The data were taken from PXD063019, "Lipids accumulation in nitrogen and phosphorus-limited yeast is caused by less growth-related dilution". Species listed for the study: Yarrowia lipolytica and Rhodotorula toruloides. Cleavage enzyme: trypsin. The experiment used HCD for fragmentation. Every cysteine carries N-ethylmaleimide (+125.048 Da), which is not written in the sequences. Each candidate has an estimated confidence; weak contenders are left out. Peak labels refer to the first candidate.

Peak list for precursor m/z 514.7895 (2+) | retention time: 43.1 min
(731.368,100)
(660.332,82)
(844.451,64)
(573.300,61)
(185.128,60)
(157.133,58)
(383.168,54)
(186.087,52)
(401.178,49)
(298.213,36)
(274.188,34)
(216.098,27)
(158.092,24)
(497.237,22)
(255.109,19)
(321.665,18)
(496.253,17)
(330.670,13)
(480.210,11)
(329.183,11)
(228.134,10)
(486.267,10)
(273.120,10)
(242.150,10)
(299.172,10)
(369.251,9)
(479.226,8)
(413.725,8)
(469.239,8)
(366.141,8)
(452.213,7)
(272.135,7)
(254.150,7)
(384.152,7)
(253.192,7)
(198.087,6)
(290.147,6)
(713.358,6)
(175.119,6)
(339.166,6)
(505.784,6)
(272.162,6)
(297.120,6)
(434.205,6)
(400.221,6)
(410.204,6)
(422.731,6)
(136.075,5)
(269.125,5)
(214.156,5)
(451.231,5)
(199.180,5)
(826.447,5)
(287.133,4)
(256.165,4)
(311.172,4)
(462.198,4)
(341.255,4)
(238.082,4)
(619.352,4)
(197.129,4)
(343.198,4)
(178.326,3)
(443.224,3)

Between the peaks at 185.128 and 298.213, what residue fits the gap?
The separation is 113.085, consistent with leucine or isoleucine (L/I) at residue mass 113.084.

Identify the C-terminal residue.
That is arginine (R).

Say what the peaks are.
ion	m/z
y1	175.119
y2	274.188
y5	573.300
y6	660.332
y6^2+	330.670
y7	731.368
y8	844.451
y8^2+	422.731
b2	185.128
b3	298.213
b4	369.251
y1-17	158.092
y6-18^2+	321.665
y7-18	713.358
y8-18	826.447
y8-18^2+	413.725
a2	157.133
a4	341.255
p-18^2+	505.784
int(LAS-18)	254.150
int(LAS)	272.162

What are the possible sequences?
1. ALLASPSDVR - firm

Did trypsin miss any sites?
Missed sites: 0.